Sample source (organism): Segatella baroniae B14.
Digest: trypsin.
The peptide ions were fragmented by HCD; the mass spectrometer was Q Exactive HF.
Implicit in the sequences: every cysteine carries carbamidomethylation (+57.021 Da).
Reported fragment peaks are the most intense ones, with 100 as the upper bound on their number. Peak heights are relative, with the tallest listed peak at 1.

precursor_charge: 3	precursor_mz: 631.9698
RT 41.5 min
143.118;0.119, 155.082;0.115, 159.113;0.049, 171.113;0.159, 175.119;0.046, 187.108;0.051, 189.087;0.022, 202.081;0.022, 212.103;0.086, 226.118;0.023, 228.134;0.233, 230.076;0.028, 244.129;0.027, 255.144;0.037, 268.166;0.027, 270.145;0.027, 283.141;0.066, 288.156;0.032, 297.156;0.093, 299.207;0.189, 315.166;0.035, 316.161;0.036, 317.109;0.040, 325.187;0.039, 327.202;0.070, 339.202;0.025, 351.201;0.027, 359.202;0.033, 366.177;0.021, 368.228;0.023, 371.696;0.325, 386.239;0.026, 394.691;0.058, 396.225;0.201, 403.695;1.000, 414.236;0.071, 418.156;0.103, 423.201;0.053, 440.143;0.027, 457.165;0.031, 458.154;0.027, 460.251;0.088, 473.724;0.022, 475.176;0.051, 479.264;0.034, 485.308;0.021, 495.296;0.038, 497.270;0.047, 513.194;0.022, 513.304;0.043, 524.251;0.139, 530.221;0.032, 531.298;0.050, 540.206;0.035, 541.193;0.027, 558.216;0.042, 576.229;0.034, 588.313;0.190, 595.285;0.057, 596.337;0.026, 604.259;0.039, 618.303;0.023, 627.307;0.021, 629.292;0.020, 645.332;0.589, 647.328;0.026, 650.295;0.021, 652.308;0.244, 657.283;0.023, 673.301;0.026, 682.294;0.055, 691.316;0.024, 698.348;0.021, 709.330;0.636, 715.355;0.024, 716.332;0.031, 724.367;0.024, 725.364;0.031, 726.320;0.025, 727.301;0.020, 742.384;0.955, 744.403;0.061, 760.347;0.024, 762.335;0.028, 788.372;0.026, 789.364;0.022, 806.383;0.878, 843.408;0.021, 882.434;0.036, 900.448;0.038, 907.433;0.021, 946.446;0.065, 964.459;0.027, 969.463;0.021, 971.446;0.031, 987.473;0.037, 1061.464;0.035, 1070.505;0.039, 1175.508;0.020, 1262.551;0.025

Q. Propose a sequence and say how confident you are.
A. {"VAGVSVTSNDGTPGGATTM(ox)R": "99%"}

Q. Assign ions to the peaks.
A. 403.695 is y8 2+, 742.384 is y8-CH4SO, 806.383 is y8, 709.330 is y7, 645.332 is y7-CH4SO, 371.696 is y8-CH4SO 2+, 652.308 is y6, 228.134 is b3, 396.225 is b5-H2O, 588.313 is y6-CH4SO, 299.207 is a4, 171.113 is b2, 524.251 is y4, 143.118 is a2, 155.082 is PG internal, 418.156 is TSND internal, 460.251 is y4-CH4SO, 212.103 is y3 2+, 414.236 is b5, 327.202 is b4, 283.141 is PGGA internal, 946.446 is y10-H2O, 394.691 is y8-H2O 2+, 595.285 is y5, 682.294 is y14-H2O 2+, 423.201 is y3, 187.108 is VS internal, 159.113 is VS-CO internal, 175.119 is y1, 513.304 is b6, 317.109 is SND internal, 1070.505 is b12-H2O, 900.448 is y10-CH4SO, 495.296 is b6-H2O, 987.473 is b11, 315.166 is AGVS internal, 1061.464 is y11-H2O, 359.202 is y3-CH4SO, 288.156 is SVT internal, 230.076 is ND internal, 964.459 is y10, 270.145 is SVT-H2O internal, 244.129 is GVS internal, 596.337 is b7-H2O, 386.239 is a5, 788.372 is y8-H2O, 1262.551 is y13-H2O, 226.118 is GVS-H2O internal, 202.081 is SN internal, 789.364 is y8-NH3, 189.087 is TS internal, 473.724 is y10-H2O 2+, 969.463 is b11-H2O, 485.308 is a6, 907.433 is y9, 1175.508 is y12-H2O

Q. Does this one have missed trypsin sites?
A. Zero missed sites.

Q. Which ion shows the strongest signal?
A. The signal at m/z 403.695 corresponds to y8 2+, namely the last 8 residues (PGGATTMR), charge 2+.

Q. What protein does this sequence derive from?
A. Outer membrane protein (PBR_0332, D8DXY3), residues 148 to 167.

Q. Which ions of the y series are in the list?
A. y1, y3, y4, y5, y6, y7, y8, y9 and y10.